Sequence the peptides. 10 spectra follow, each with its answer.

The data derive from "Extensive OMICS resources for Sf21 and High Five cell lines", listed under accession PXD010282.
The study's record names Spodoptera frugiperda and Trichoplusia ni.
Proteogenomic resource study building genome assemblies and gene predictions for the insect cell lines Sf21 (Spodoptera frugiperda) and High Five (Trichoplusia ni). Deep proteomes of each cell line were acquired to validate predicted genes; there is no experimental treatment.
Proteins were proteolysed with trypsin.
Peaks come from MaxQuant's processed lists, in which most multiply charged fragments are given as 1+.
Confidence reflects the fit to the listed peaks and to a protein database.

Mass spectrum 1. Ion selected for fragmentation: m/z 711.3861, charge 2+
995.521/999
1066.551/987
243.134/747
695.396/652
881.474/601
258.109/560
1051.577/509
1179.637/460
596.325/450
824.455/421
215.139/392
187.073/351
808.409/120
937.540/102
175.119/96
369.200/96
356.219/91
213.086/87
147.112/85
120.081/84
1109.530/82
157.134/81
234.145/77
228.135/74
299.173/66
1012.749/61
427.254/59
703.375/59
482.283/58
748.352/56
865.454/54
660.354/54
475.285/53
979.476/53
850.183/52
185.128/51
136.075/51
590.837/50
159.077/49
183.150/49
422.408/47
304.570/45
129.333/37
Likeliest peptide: LEIANWVNLGHR 99%
Assigned peaks: internal IA-CO = 157.134, y1 = 175.119, internal IA = 185.128, a2 = 215.139, internal NL = 228.135, b2 = 243.134, internal IAN = 299.173, b3 = 356.219, y3 = 369.200, b4 = 427.254, y4 = 482.283, y5 = 596.325, y6 = 695.396, y7 = 881.474, y8 = 995.521, y9 = 1066.551, y10 = 1179.637

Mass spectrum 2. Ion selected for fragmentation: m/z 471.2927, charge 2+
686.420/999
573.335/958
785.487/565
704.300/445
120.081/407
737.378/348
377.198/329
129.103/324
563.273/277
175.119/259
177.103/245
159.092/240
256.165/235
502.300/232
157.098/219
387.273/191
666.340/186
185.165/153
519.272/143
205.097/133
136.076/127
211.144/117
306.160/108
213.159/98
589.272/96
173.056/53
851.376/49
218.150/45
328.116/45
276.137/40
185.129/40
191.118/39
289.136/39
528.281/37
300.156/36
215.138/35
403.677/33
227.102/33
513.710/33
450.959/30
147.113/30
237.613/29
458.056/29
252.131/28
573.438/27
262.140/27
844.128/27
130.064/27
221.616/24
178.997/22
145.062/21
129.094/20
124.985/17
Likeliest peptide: GVVLADIVR 99%
Assigned peaks: a2 = 129.103, b2 = 157.098, y1 = 175.119, internal LA = 185.129, internal VL-CO = 185.165, internal VL = 213.159, b3 = 256.165, internal LAD = 300.156, y3 = 387.273, y4 = 502.300, y5 = 573.335, y6 = 686.420, y7 = 785.487

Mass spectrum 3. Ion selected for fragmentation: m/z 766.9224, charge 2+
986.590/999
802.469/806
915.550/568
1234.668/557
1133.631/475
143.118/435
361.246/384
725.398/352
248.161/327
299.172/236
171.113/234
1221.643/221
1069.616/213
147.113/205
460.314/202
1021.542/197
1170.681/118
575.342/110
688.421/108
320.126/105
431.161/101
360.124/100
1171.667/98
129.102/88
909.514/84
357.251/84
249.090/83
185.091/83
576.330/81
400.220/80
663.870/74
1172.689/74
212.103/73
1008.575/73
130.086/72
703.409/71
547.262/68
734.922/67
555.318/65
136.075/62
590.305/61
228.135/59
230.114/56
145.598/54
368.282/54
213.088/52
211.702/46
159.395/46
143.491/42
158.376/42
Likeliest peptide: GLQTM[+15.9949]AINLDVLTK 99%
Assigned peaks: y1-H2O = 129.102, y1-NH3 = 130.086, a2 = 143.118, y1 = 147.113, b2 = 171.113, internal QT-H2O = 212.103, internal IN = 228.135, internal QT = 230.114, y2 = 248.161, internal TM[+15.9949] = 249.090, b3 = 299.172, internal TM[+15.9949]A = 320.126, y3 = 361.246, b4 = 400.220, y4 = 460.314, b5 = 547.262, y5 = 575.342, y6 = 688.421, p-CH4SO 2+ = 734.922, y7 = 802.469, y8 = 915.550, y9 = 986.590, y10 = 1133.631, y11-CH4SO = 1170.681, y11 = 1234.668

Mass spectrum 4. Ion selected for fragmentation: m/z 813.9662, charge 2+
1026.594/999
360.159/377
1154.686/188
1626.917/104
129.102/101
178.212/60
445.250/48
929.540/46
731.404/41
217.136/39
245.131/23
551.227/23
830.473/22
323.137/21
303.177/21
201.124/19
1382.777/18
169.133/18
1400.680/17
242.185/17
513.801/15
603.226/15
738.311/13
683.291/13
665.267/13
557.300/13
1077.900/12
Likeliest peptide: LMDIKPVVSVLEQR 99%
Assigned peaks: a2 = 217.136, internal IK = 242.185, b2 = 245.131, y2 = 303.177, b3 = 360.159, y9 2+ = 513.801, y6 = 731.404, y7 = 830.473, y8 = 929.540, y9 = 1026.594, y10 = 1154.686, p = 1626.917

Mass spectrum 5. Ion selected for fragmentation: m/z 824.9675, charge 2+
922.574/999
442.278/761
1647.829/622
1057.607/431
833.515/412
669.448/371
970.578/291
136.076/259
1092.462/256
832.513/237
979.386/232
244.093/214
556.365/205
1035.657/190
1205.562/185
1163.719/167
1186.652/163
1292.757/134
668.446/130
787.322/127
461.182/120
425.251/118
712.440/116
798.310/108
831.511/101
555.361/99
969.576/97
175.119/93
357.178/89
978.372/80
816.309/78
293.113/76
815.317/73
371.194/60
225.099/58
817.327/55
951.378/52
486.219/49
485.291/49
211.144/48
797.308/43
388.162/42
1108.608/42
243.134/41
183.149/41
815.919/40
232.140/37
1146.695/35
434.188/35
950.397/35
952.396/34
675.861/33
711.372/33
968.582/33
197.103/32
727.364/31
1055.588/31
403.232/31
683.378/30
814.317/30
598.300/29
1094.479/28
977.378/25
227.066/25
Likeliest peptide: DQLEQLPLPLVVER 99%
Assigned peaks: y1 = 175.119, b2-NH3 = 227.066, b2 = 244.093, b3 = 357.178, internal QLE = 371.194, y3 = 403.232, b4 = 486.219, y6 = 712.440, b6 = 727.364, y8 = 922.574, y9 = 1035.657, y10-NH3 = 1146.695, y10 = 1163.719, y11 = 1292.757

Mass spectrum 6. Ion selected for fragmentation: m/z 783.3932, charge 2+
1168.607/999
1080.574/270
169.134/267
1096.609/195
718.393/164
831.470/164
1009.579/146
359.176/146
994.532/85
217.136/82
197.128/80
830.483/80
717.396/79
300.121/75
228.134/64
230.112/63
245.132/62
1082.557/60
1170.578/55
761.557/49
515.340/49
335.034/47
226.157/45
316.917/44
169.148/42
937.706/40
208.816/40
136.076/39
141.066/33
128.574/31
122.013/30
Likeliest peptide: SDPVSSYLSDLINR 90%
Assigned peaks: Imm-Y = 136.076, b3 = 300.121, y4 = 515.340, y6 = 717.396, y7 = 830.483, y9 = 1080.574

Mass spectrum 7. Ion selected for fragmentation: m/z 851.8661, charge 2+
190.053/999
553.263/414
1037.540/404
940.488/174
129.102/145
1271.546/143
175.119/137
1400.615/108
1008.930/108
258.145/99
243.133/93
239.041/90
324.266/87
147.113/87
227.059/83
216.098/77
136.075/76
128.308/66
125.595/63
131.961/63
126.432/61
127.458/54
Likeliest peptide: [+42.0106]-M[+15.9949]IENDDFNINYEK 90%
Assigned peaks: y1-H2O = 129.102, Imm-Y = 136.075, y1 = 147.113, b1 = 190.053, internal IE = 243.133, y2-H2O = 258.145, y4 = 553.263, y10 = 1271.546, y11 = 1400.615

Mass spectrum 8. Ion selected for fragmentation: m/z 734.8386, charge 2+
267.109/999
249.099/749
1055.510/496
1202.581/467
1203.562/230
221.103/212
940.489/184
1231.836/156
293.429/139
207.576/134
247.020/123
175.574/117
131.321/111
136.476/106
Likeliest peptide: EHFDTTAAYAQSK 90%
Assigned peaks: b2-H2O = 249.099, b2 = 267.109, y9 = 940.489, y10 = 1055.510, y11 = 1202.581

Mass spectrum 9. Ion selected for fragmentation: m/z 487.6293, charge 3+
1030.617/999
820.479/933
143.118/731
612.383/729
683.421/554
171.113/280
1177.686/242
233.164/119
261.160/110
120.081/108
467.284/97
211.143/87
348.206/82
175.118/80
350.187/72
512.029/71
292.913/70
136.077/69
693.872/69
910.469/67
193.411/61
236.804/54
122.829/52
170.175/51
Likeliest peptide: AVLFPLHAPVQLR 99%
Assigned peaks: Imm-F = 120.081, a2 = 143.118, b2 = 171.113, y1 = 175.118, internal PL = 211.143, internal LF-CO = 233.164, internal LF = 261.160, internal PLH = 348.206, y8 2+ = 467.284, y5 = 612.383, y6 = 683.421, y7 = 820.479, y9 = 1030.617, y10 = 1177.686

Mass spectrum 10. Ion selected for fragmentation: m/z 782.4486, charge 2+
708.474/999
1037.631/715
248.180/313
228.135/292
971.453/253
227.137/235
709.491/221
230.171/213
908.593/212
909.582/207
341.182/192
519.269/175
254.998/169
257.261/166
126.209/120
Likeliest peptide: [+42.0106]-ALNWETVPLLPLR 90%
Assigned peaks: b2 = 227.137, internal LN = 228.135, b3 = 341.182, y6 = 708.474, y8 = 908.593, y9 = 1037.631